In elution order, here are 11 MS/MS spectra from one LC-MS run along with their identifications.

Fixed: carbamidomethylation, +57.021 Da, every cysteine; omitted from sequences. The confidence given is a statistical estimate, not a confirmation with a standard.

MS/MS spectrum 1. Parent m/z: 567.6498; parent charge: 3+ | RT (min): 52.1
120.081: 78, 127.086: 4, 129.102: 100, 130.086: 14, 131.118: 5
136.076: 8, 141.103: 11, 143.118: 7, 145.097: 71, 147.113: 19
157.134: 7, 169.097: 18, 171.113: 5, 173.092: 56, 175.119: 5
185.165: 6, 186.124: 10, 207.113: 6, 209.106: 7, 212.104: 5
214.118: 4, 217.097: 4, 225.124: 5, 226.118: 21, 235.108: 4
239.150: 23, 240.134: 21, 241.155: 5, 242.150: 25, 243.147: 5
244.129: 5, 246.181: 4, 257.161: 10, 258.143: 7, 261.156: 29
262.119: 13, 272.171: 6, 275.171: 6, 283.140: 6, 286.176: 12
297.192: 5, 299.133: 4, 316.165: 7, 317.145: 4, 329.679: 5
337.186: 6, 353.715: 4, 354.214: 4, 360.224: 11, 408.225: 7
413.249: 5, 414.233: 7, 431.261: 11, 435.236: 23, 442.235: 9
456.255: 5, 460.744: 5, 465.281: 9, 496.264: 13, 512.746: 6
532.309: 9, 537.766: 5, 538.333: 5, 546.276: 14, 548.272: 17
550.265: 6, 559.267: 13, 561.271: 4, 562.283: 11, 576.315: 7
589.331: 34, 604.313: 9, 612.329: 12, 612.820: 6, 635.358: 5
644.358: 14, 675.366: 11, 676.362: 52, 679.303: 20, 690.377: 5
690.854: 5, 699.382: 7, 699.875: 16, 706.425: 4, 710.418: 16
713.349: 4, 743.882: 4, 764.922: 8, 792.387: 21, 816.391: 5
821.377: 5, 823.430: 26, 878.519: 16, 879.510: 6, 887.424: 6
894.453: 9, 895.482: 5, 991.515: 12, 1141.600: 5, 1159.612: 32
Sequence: TAIQKPAPAFSGTAVNK
Certainty: 99%
Fragment annotation: 120.08: imm(F), 129.10: y1-H2O, 130.09: y1-NH3, 141.10: internal PA-CO, 143.12: internal AV-CO, 145.10: a2, 147.11: y1, 169.10: internal PA, 171.11: internal AV, 173.09: b2, 186.12: internal VN-CO, 207.11: internal FS-CO, 214.12: internal VN, 217.10: internal FS-H2O, 235.11: internal FS, 240.13: internal APA, 242.15: internal IQ, 243.15: y2-H2O, 244.13: y2-NH3, 257.16: internal QK, 258.14: y5-NH3²⁺, 261.16: y2, 286.18: b3, 297.19: internal KPA, 316.17: internal PAF, 317.15: internal SGTA, 329.68: y7-H2O²⁺, 337.19: internal PAPA, 354.21: internal QKP, 360.22: y3, 413.25: y4-H2O, 414.23: b4, 431.26: y4, 496.26: y10²⁺, 532.31: y5, 576.32: b12-H2O²⁺, 589.33: y6, 635.36: y13-H2O²⁺, 644.36: y13²⁺, 676.36: y7, 699.38: y14-H2O²⁺, 699.88: y14-NH3²⁺, 710.42: b7, 764.92: y15²⁺, 823.43: y8, 991.52: y10, 1141.60: y12-H2O, 1159.61: y12

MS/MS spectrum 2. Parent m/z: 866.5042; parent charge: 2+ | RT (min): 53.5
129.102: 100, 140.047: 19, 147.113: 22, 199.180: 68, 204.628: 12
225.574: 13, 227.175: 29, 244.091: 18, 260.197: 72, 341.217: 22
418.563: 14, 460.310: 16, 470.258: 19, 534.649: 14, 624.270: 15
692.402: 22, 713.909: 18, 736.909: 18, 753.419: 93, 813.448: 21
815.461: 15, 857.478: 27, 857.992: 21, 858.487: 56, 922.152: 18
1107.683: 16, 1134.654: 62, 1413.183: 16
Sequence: LINEKNTKVTMTVLK
Certainty: 99%
Fragment annotation: 129.10: y1-H2O, 147.11: y1, 199.18: a2, 227.18: b2, 244.09: internal NE, 260.20: y2, 341.22: b3, 460.31: y4, 470.26: b4, 692.40: y6, 736.91: b13²⁺, 753.42: y13²⁺, 813.45: b7, 857.99: precursor-NH3²⁺, 1134.65: y10

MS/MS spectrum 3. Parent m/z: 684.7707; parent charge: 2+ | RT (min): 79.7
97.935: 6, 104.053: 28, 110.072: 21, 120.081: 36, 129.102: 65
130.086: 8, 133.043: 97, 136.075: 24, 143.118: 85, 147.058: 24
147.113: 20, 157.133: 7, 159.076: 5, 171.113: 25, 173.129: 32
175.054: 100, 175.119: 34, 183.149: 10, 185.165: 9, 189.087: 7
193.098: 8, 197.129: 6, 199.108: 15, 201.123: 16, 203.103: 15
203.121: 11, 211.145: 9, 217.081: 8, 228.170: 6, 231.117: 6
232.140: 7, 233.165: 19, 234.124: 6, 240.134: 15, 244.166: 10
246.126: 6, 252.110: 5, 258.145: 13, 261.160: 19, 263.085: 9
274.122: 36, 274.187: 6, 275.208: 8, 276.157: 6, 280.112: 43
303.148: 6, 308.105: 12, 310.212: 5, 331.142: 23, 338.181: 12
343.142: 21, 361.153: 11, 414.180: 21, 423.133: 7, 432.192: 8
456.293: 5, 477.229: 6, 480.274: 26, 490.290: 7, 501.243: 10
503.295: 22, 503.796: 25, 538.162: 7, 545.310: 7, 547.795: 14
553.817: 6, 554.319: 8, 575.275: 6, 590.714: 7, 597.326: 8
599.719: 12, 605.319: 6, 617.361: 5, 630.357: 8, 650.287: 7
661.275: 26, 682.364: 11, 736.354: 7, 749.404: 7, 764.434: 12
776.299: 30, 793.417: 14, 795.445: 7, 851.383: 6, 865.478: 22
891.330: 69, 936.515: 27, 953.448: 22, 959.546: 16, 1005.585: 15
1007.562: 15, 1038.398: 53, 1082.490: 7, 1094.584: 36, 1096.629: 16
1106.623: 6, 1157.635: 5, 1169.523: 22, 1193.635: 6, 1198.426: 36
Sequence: GICFDDCYYR
Certainty: 99%
Fragment annotation: 120.08: imm(F), 133.04: imm(C(cam)), 136.08: imm(Y), 143.12: a2, 171.11: b2, 175.12: y1, 303.15: a3, 331.14: b3, 338.18: y2, 423.13: internal CFD, 501.24: y3, 538.16: internal CFDD, 590.71: y8-H2O²⁺, 599.72: y8²⁺, 661.28: y4, 776.30: y5, 891.33: y6, 1038.40: y7, 1198.43: y8

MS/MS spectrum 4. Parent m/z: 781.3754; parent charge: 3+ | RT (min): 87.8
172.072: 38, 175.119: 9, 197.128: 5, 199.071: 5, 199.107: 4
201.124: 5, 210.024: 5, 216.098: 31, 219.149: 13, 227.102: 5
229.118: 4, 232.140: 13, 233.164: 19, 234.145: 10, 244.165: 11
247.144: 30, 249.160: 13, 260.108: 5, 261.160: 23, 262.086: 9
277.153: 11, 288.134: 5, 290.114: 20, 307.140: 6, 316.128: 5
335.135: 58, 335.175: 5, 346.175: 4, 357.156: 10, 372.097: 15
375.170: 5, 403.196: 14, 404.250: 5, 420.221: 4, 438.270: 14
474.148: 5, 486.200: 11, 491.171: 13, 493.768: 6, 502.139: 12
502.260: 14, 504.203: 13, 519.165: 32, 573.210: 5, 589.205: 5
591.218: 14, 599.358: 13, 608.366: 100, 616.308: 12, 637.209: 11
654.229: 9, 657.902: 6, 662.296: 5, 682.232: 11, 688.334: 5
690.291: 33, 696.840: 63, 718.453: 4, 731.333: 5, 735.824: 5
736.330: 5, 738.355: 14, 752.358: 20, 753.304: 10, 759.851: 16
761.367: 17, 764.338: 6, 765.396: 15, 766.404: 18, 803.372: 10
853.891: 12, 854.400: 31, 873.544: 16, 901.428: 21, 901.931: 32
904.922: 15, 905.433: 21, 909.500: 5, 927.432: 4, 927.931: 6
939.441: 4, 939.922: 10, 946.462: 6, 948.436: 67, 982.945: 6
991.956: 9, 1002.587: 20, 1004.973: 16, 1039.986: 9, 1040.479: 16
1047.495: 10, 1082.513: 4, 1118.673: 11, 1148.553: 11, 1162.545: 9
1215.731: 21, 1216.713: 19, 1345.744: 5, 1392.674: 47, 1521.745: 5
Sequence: IFVEFTSPDETDKATSNLDGR
Certainty: 90%
Fragment annotation: 175.12: y1, 232.14: y2, 233.16: a2, 261.16: b2, 759.85: y14²⁺, 803.37: y15²⁺, 853.89: y16²⁺, 927.43: y17²⁺, 927.93: y17²⁺ isotope, 982.95: y18-H2O²⁺, 991.96: y18²⁺, 1047.50: b19-NH3²⁺

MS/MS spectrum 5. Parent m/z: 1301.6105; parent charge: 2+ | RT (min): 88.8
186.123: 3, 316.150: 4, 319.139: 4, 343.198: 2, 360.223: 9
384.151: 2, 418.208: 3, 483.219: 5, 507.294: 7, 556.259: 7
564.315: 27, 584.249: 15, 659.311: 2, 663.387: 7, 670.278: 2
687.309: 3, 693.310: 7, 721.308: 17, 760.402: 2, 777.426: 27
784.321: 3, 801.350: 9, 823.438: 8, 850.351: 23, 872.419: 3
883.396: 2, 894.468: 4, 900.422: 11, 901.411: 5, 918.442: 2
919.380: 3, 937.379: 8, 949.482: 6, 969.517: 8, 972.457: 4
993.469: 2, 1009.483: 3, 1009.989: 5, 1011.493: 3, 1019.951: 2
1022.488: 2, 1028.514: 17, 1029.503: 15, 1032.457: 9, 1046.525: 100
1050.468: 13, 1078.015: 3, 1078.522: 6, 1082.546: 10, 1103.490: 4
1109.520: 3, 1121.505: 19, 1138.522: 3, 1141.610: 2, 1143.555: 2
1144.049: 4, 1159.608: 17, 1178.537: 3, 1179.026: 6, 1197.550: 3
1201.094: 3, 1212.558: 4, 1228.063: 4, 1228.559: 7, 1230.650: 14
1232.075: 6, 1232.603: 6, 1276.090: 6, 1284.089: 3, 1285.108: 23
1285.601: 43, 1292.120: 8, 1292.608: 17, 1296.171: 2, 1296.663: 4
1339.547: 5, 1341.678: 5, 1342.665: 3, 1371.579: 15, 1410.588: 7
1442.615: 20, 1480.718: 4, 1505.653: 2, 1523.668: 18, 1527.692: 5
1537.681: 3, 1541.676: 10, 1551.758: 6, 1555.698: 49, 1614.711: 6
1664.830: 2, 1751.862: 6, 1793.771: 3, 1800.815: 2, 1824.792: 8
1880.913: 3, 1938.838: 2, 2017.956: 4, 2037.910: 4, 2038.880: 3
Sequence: EILGTCQSVGCTVDGMAPHDVIDK
Certainty: 90%
Fragment annotation: 823.44: y7, 894.47: y8, 1082.55: y10, 1197.55: y11, 1228.06: y23-H2O²⁺, 1228.56: b23²⁺, 1292.61: precursor-H2O²⁺, 1614.71: y15, 1800.82: y17

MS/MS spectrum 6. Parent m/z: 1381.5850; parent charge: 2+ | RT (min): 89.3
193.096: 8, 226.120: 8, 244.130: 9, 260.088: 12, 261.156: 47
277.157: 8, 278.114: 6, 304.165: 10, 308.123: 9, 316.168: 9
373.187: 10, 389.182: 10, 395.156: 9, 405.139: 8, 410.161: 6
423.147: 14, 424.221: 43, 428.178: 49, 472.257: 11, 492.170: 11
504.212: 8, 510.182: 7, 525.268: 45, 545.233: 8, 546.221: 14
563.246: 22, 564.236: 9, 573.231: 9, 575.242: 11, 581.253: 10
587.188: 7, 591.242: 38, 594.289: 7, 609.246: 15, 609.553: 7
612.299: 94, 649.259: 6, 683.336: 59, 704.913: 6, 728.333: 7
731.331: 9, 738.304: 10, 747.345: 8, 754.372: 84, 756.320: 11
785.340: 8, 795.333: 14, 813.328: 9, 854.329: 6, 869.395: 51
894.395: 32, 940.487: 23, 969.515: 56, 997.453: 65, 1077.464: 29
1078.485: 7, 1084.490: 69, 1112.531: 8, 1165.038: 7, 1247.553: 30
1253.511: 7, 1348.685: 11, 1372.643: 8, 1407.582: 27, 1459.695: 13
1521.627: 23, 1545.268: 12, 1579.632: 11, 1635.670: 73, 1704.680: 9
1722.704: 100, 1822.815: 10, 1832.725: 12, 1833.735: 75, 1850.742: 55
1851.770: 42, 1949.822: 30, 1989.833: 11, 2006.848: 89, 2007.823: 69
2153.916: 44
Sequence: SDGYSVFGVQSGGNCYSGADAASTYNK
Certainty: 99%
Fragment annotation: 244.13: y2-NH3, 260.09: b3, 261.16: y2, 278.11: internal YN, 304.17: internal VFG, 308.12: internal GYS, 395.16: a4, 405.14: b4-H2O, 423.15: b4, 424.22: y3, 492.17: b5-H2O, 510.18: b5, 525.27: y4, 581.25: a6, 591.24: b6-H2O, 594.29: y5-H2O, 609.25: b6, 612.30: y5, 683.34: y6, 738.30: b7-H2O, 754.37: y7, 756.32: b7, 795.33: b8-H2O, 869.40: y8, 894.40: b9-H2O, 997.45: y10, 1077.46: y21²⁺, 1084.49: y11, 1247.55: y12, 1407.58: y13, 1521.63: y14, 1635.67: y16, 1704.68: y17-H2O, 1722.70: y17, 1833.74: y18-NH3, 1949.82: y19, 1989.83: y20-NH3, 2006.85: y20, 2153.92: y21

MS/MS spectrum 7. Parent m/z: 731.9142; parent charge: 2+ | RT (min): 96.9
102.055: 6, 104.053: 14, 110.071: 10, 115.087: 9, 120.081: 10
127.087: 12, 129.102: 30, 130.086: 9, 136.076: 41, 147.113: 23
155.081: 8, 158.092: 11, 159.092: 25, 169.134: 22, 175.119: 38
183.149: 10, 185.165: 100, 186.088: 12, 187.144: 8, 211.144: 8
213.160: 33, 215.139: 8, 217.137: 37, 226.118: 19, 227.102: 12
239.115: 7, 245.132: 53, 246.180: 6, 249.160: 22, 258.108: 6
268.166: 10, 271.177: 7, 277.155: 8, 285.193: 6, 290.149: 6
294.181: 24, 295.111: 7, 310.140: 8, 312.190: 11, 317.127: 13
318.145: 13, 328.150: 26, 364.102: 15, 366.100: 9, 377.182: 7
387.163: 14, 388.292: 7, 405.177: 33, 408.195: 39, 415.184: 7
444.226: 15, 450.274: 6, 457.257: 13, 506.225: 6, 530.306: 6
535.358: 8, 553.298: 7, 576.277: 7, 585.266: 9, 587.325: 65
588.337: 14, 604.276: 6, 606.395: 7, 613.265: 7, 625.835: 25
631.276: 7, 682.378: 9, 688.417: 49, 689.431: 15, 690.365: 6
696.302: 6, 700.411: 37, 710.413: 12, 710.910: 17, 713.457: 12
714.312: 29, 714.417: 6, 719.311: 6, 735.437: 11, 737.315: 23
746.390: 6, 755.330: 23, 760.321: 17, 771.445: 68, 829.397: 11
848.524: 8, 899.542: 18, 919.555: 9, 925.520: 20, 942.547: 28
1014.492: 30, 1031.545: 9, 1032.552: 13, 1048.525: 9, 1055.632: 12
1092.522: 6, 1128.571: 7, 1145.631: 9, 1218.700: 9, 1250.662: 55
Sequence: VISDEALEAFLKK
Certainty: 99%
Fragment annotation: 102.06: imm(E), 120.08: imm(F), 129.10: y1-H2O, 130.09: y1-NH3, 147.11: y1, 185.17: a2, 213.16: b2, 388.29: y3, 535.36: y4, 606.40: y5, 625.84: y11²⁺, 682.38: y12²⁺, 735.44: y6, 848.52: y7, 919.56: y8, 1250.66: y11
Another precursor seems to contribute: NAMLTQILDQSAR, charge 2, m/z 730.88; its peaks: 175.12: y1, 186.09: b2, 317.13: b3, 576.28: y5, 1031.55: y9, 1128.57: b10

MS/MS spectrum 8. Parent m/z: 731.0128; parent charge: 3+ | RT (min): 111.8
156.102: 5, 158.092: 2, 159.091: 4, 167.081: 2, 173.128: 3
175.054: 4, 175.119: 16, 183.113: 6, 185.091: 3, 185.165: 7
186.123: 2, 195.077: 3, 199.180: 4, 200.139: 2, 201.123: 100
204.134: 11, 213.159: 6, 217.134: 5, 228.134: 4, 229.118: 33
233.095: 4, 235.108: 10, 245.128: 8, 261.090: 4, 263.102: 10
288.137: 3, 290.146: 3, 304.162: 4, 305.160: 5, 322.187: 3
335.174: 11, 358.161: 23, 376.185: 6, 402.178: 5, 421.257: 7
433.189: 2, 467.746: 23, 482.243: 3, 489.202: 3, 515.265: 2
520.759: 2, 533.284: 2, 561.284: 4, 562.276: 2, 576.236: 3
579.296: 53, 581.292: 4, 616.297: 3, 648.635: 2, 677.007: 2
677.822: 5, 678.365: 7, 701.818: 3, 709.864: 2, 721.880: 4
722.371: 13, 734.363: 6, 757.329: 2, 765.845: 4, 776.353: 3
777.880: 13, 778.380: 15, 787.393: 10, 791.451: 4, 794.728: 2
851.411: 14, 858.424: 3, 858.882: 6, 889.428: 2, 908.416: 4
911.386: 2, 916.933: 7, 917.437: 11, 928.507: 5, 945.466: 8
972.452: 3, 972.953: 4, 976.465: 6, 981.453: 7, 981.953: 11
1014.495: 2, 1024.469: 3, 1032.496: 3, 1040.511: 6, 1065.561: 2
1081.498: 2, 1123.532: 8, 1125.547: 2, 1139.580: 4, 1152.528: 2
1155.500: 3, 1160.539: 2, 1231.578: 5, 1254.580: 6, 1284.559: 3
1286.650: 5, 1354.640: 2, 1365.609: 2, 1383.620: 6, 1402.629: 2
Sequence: DFIVWQSYATEFKGNDDR
Certainty: 90%
Fragment annotation: 158.09: y1-NH3, 159.09: imm(W), 175.12: y1, 235.11: a2, 263.10: b2, 290.15: y2, 376.19: b3, 576.24: y5, 701.82: y12²⁺, 757.33: y13-NH3²⁺, 765.85: y13²⁺, 851.41: y7, 858.42: b7-H2O, 858.88: y14²⁺, 908.42: y15²⁺, 1081.50: y9, 1152.53: y10, 1402.63: y12
Another precursor seems to contribute: DIEMFSLCEHHLVPFMGK, charge 3, m/z 730.68; its peaks: 204.13: y2, 229.12: b2, 335.17: y3, 358.16: b3, 482.24: y4, 489.20: b4, 579.30: y5, 678.37: y6, 791.45: y7, 928.51: y8, 1065.56: y9, 1354.64: y11

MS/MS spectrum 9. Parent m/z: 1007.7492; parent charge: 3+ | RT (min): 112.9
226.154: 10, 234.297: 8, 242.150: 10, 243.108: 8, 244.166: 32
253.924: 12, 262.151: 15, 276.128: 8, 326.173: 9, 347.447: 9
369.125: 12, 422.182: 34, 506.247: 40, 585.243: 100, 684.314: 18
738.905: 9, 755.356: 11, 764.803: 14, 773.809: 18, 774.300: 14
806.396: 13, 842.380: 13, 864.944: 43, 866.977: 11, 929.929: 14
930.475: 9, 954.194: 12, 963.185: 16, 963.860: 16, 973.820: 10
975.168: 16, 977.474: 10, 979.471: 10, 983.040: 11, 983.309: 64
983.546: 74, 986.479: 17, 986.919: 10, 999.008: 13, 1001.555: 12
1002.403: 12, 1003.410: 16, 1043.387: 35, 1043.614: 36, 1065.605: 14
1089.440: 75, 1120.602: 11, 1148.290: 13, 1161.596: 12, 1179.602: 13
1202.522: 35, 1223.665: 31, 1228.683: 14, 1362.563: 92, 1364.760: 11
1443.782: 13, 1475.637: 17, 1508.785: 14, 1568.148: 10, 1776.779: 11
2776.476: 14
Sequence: QPCETCANVGENWLCLSCSAVYCSR
Certainty: 90%
Fragment annotation: 262.15: y2, 369.13: b3-NH3, 422.18: y3, 585.24: y4, 684.31: y5, 755.36: y6, 842.38: y7, 1002.40: y8, 1043.39: b9-NH3, 1089.44: y9, 1202.52: y10, 1362.56: y11, 1475.64: y12

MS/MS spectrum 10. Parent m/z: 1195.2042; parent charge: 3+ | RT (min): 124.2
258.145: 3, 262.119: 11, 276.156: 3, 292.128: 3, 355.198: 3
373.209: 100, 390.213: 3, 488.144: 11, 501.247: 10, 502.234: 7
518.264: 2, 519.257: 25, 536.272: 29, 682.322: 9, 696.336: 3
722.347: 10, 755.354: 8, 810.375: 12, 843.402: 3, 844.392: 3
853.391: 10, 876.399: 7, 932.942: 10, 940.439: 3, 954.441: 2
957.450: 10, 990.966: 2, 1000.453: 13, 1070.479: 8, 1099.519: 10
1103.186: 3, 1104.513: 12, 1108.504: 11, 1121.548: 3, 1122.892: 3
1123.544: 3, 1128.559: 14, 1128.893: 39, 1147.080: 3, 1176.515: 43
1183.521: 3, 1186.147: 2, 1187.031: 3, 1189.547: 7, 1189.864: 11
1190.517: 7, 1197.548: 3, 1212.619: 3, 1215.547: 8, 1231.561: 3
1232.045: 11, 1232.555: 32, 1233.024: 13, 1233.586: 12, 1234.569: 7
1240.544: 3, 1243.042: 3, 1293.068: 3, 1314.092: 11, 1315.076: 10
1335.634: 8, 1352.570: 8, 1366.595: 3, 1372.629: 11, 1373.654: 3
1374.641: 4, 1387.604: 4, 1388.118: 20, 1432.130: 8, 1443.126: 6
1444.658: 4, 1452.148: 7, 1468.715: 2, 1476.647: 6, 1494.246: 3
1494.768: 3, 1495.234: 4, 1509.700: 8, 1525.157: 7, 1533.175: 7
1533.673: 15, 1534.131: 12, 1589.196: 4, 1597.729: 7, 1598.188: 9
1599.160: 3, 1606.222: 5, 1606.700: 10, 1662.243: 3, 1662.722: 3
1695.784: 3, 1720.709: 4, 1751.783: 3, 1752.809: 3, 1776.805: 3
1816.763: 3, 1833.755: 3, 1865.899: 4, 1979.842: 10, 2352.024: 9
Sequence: NFKEYQFFQPDCDLGGGAHCIVFMWYPEK
Certainty: 99%
Fragment annotation: 258.15: y2-H2O, 262.12: b2, 276.16: y2, 292.13: internal YQ, 355.20: y3-H2O, 373.21: y3, 390.21: b3, 488.14: internal PDCD, 501.25: b4-H2O, 502.23: b4-NH3, 518.26: y4-H2O, 519.26: b4, 536.27: y4, 682.32: b5, 722.35: y5, 755.35: y11²⁺, 810.38: b6, 853.39: y6, 876.40: y15²⁺, 932.94: y16²⁺, 957.45: b7, 1000.45: y7, 1070.48: y18²⁺, 1099.52: y8, 1104.51: b8, 1176.52: y20²⁺, 1189.55: precursor-NH3³⁺, 1212.62: y9, 1215.55: b9-NH3, 1231.56: y21-H2O²⁺, 1232.05: y21-NH3²⁺, 1232.56: b9, 1240.54: y21²⁺, 1243.04: b21²⁺, 1314.09: y22²⁺, 1372.63: y10, 1387.60: y23²⁺, 1443.13: y24-NH3²⁺, 1444.66: b11, 1509.70: y11, 1533.18: y25²⁺, 1533.67: y25²⁺ isotope, 1589.20: y26-NH3²⁺, 1606.22: b26²⁺, 1751.78: y15, 2352.02: y20

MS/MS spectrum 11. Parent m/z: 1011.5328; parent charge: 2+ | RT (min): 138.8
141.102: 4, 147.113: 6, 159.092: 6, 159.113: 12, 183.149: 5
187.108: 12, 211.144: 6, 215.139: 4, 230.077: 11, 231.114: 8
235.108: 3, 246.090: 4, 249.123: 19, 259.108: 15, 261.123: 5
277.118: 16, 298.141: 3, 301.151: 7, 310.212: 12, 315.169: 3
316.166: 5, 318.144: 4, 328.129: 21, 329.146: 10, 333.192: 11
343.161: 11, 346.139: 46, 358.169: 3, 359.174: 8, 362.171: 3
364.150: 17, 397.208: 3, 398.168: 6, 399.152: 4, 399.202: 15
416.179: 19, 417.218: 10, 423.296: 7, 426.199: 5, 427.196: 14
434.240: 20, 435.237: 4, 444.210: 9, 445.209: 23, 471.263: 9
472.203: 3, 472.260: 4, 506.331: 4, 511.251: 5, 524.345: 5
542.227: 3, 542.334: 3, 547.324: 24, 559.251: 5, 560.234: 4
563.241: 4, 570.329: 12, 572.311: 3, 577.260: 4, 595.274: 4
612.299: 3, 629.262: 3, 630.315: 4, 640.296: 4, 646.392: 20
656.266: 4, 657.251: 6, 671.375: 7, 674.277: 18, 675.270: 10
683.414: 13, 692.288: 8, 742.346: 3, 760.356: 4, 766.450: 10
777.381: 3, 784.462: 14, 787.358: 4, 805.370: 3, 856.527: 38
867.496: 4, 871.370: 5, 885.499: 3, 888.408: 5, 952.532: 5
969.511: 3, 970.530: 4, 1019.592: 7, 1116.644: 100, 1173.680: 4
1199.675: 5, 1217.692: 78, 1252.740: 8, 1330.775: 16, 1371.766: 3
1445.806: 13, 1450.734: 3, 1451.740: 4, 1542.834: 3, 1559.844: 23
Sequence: EFSVNDITPYPIVLTWK
Certainty: 99%
Fragment annotation: 147.11: y1, 159.09: imm(W), 159.11: internal SV-CO, 183.15: internal PI-CO, 187.11: internal SV, 211.14: internal PI, 215.14: internal IT, 230.08: internal ND, 235.11: internal FS, 249.12: a2, 259.11: b2-H2O, 261.12: internal PY, 277.12: b2, 301.15: internal SVN, 310.21: internal PIV, 316.17: y2-NH3, 329.15: internal VND, 333.19: y2, 343.16: internal NDI, 346.14: b3-H2O, 362.17: internal TPY, 364.15: b3, 416.18: internal SVND, 423.30: internal PIVL, 434.24: y3, 444.21: internal NDIT, 445.21: b4-H2O, 471.26: internal PYPI, 524.35: internal PIVLT, 547.32: y4, 559.25: b5-H2O, 560.23: b5-NH3, 570.33: internal PYPIV, 577.26: b5, 646.39: y5, 674.28: b6-H2O, 683.41: internal PYPIVL, 692.29: b6, 777.38: a7, 787.36: b7-H2O, 805.37: b7, 856.53: y7, 888.41: b8-H2O, 1019.59: y8, 1116.64: y9, 1199.68: y10-H2O, 1217.69: y10, 1330.78: y11, 1445.81: y12, 1559.84: y13

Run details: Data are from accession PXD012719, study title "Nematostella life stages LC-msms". Sampled organism(s): Nematostella vectensis. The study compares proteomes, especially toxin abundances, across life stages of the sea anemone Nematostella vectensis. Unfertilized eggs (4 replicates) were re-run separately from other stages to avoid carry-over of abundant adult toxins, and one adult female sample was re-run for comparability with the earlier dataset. Digest: trypsin. These are HCD spectra acquired on Q Exactive.